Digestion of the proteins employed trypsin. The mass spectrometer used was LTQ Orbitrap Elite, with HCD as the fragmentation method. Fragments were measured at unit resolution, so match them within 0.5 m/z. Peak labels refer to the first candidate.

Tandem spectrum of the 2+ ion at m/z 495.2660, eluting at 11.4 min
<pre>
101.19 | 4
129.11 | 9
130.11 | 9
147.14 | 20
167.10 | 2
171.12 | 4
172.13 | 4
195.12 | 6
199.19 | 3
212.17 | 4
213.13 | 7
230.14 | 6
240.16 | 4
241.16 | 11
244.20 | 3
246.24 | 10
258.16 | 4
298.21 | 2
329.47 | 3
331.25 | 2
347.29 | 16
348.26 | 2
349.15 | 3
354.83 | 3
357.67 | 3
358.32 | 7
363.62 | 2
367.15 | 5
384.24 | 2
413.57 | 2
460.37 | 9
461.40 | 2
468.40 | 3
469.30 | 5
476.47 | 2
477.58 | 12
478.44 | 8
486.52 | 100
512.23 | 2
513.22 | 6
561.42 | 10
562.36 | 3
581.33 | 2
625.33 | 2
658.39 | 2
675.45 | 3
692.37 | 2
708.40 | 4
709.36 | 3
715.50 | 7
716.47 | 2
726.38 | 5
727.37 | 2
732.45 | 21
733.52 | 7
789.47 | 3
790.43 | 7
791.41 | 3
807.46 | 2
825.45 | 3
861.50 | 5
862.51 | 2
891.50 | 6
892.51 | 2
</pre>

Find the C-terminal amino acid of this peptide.
Lysine, i.e. K.

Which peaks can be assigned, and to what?
* 486.52 = parent-H2O++
* 732.45 = y7+
* 147.14 = y1+
* 347.29 = y3+
* 241.16 = b2-NH3+
* 561.42 = y5+
* 246.24 = y2+
* 129.11 = y1-H2O+
* 460.37 = y4+
* 715.50 = y7-NH3+
* 733.52 = y7+ isotope
* 513.22 = b5-NH3+
* 230.14 = a2+
* 726.38 = b7-H2O+
* 861.50 = y8+
* 101.19 = a1+
* 240.16 = b2-H2O+
* 258.16 = b2+
* 562.36 = y5+ isotope
* 675.45 = y6+
* 825.45 = b8-H2O+
* 625.33 = b6-H2O+
* 862.51 = y8+ isotope
* 512.23 = b5-H2O+
* 461.40 = y4+ isotope

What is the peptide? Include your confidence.
QEGNTLTVK, probability 0.99

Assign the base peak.
For m/z 486.52, the assignment is parent-H2O++: the whole peptide after loss of water.

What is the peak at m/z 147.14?
The peak at m/z 147.14 is the ion y1+, which here means the last residue (K), charge 1+.

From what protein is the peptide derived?
S-layer domain protein (Ccel_3397, B8I1Q0, Ruminiclostridium cellulolyticum), residues 274 to 282.

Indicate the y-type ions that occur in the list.
y1, y2, y3, y4, y5, y6, y7 and y8.